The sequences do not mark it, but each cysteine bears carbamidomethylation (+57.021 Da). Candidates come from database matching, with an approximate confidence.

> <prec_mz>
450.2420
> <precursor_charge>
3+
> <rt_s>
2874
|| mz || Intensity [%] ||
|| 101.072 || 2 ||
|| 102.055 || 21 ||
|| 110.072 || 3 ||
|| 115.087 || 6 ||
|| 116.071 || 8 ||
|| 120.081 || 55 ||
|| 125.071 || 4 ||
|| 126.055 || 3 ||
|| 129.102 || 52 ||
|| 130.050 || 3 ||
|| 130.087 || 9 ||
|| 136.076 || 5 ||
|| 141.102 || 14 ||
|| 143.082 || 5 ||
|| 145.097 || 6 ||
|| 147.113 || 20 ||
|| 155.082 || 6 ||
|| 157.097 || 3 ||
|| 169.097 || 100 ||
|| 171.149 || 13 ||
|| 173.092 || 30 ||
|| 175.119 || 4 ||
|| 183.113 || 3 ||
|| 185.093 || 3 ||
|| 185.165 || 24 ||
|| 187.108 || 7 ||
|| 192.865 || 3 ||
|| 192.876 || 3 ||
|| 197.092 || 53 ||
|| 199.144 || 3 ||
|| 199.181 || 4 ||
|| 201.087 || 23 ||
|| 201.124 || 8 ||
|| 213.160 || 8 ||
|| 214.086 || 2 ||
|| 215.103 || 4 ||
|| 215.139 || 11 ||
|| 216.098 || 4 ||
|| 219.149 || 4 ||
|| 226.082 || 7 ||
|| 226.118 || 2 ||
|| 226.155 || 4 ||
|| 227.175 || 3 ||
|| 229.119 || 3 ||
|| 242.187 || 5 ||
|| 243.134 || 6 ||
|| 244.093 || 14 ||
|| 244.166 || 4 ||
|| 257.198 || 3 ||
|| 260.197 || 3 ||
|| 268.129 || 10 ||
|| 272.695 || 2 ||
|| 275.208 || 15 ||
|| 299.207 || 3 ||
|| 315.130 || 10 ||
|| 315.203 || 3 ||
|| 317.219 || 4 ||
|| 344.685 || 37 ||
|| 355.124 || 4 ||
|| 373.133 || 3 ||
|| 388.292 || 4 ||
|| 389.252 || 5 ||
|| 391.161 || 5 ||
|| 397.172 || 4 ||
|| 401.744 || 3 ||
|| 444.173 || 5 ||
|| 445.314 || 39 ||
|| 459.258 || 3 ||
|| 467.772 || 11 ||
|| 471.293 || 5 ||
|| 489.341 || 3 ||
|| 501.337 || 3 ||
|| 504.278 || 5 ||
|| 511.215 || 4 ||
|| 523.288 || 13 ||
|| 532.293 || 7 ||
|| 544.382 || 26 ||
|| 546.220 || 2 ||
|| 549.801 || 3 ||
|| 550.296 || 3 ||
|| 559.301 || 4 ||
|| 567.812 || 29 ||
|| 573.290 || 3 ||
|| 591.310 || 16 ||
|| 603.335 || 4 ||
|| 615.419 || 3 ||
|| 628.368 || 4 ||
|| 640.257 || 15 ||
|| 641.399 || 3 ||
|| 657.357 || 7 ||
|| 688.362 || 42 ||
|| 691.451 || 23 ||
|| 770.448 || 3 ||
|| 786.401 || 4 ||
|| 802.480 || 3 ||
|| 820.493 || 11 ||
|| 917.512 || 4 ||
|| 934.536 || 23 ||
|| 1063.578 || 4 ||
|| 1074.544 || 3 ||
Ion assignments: y1 +K at 147.113 | y2 +K at 275.208 | y3 +L at 388.292 | y4 +G at 445.314 | y5 +V at 544.382 | y5(2+) at 272.695 | y6 +F at 691.451 | y7 +E at 820.493 | y8 +N at 934.536 | y8(2+) at 467.772 | y9 +E at 1063.578 | y9(2+) at 532.293 | y10(2+) +A at 567.812 | y11(2+) +A at 603.335 | b2 +[+42.0106]-TA at 215.103 | y1-H2O at 129.102 | y1-NH3 at 130.087 | y2-H2O at 257.198 | y7-H2O at 802.480 | y7-H2O(2+) at 401.744 | y8-NH3 at 917.512 | y8-NH3(2+) at 459.258 | y9-H2O(2+) at 523.288 | y10-NH3(2+) at 559.301 | b2-H2O at 197.092 | b3-H2O at 268.129 | b4-H2O at 397.172 | b5-H2O at 511.215 | b6-H2O at 640.257 | a1 at 116.071 | a2 at 187.108 | int(GLK) at 299.207 | int(AEN) at 315.130 | int(ENE-H2O) at 355.124 | int(ENE) at 373.133 | int(NEF) at 391.161 | int(AENE) at 444.173 | imm E at 102.055 | imm F at 120.081
Proposed sequence: [+42.0106]-TAAENEFVGLKK (firm, 99%)
Modifications: acetylation on the N-terminus
Formula: C60H97N15O20
Calculated mass: 1347.7034 Da
Matched intensity: 50%
Cleavages seen: 11 of 11
From protein: Keratin, type II cytoskeletal 2 oral (KRT76, Q01546)

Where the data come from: The material is from Homo sapiens. Experimental condition: material: saliva; clinical group: healthy; fraction: 8. Proteins were digested with trypsin. Fragmentation type: HCD.